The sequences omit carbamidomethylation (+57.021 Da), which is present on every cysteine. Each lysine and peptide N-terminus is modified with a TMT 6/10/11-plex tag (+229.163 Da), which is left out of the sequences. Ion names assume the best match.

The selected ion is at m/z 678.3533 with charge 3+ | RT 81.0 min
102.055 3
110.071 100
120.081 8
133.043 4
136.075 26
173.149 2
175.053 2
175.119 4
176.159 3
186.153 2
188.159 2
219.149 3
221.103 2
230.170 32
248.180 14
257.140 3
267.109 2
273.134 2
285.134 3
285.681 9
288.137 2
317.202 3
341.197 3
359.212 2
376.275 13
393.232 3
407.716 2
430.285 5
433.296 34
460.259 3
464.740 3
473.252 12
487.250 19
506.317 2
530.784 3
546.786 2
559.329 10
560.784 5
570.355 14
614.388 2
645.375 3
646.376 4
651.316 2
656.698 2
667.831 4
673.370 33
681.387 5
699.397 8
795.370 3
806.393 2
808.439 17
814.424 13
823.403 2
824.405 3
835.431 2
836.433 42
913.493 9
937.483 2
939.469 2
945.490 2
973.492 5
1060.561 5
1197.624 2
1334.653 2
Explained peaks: 376.275 -> y1; 433.296 -> y2; 570.355 -> y3; 285.681 -> y3(2+); 699.397 -> y4; 814.424 -> y5; 407.716 -> y5(2+); 913.493 -> y6; 1060.561 -> y7; 530.784 -> y7(2+); 1197.624 -> y8; 317.202 -> b1; 430.285 -> b2; 559.329 -> b3; 673.370 -> b4; 836.433 -> b5; 973.492 -> b6; 487.250 -> b6(2+); 560.784 -> b7(2+); 1334.653 -> b9; 667.831 -> b9(2+); 681.387 -> y4-H2O; 341.197 -> y4-H2O(2+); 645.375 -> a4; 808.439 -> a5; 257.140 -> internal HF-CO; 267.109 -> internal EH; 285.134 -> internal HF; 102.055 -> immonium E; 110.071 -> immonium H; 120.081 -> immonium F; 136.075 -> immonium Y; 230.170 -> whole tag
Candidate peptides:
1. SLENYHFVDEHGK (secure)
Modifications: only the fixed ones | Molecular formula: C86[13C]8H139N21[15N]2O27 | Precursor error: -1.9 ppm | Cleavages seen: 12 of 12 | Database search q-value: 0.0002 | Protein match: Clathrin interactor 1 (Clint1, Q99KN9) | Position in protein: 118-130

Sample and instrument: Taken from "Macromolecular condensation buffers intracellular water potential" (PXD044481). The sample is from Mus musculus. Recorded for this sample: material: primary lung fibroblasts; tmt channels: control, hypoosmotic, hyperosmotic, low temperature, high temperature (duplicates) mixed in one run. Proteins were digested with trypsin. Instrument used: Q Exactive. Fragmentation used: HCD.